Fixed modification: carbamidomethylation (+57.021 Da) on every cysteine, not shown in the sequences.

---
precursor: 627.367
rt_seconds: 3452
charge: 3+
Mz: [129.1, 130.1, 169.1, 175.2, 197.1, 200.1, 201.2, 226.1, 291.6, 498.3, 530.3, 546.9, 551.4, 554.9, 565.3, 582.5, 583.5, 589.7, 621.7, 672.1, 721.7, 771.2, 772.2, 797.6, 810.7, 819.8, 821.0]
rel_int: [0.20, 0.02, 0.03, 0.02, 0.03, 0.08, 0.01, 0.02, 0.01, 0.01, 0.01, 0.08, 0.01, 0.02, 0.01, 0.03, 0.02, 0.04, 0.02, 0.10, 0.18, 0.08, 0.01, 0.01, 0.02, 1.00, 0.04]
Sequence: (+43.01)-AKPVVSFIAGITAPPGRR (prob. 0.35)
Precursor neutral mass: 1879.079 Da
Annotation: 175.2 -> y1 | 226.1 -> b2-NH3 | 546.9 -> y16^3 | 582.5 -> y5 | 589.7 -> y17^3 | 621.7 -> parent-H2O^3 | 672.1 -> y13^2 | 721.7 -> y14^2 | 771.2 -> y15^2 | 810.7 -> y16-H2O^2 | 819.8 -> y16^2

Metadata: Organism: Mus musculus. Digestion of the proteins employed trypsin. The spectra come from Orbitrap Fusion ETD, and fragmentation was by HCD. Low-resolution MS/MS; allow 0.5 m/z on fragment masses.